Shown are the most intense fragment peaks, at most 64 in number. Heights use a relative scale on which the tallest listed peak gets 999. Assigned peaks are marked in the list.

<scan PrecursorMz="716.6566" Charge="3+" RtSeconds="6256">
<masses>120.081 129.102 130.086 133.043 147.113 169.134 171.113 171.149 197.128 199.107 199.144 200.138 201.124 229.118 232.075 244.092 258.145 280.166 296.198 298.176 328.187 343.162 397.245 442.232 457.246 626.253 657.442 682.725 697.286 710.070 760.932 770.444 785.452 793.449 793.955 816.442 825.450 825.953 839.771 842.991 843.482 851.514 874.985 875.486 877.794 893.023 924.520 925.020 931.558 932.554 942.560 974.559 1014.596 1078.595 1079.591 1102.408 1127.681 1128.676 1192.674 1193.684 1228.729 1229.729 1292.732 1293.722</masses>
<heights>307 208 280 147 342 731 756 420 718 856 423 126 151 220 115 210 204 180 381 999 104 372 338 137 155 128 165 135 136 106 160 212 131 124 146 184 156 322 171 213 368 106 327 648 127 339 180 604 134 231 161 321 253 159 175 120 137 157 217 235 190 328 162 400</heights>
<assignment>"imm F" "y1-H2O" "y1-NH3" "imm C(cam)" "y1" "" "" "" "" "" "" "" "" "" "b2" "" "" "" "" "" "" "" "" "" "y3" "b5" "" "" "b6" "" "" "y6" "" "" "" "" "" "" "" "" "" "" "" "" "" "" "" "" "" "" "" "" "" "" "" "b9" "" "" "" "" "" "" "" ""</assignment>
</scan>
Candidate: AC(cam)HAWAC(cam)MNFETVLFYK [0.90]
Modifications: carbamidomethylation on C2 and carbamidomethylation on C7 | Chemical formula: C98H138N24O25S3 | Monoisotopic mass: 2146.9427 Da | Precursor mass error: +2.4 ppm | Intensity explained: 12% | Bond coverage: 7 of 16 | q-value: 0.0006 | Species: Trichoplusia ni | Observed mass: 2146.948 Da

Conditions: The sample comes from Trichoplusia ni. Sample conditions: strain: High Five cells; material: purified recombinant human UBR4/KCMF1/CALM1 complex with copurified insect proteins; extract: HisTrap affinity and size-exclusion purification. The peptides result from digestion with trypsin. Recorded with HCD fragmentation (instrument: Orbitrap Exploris 480).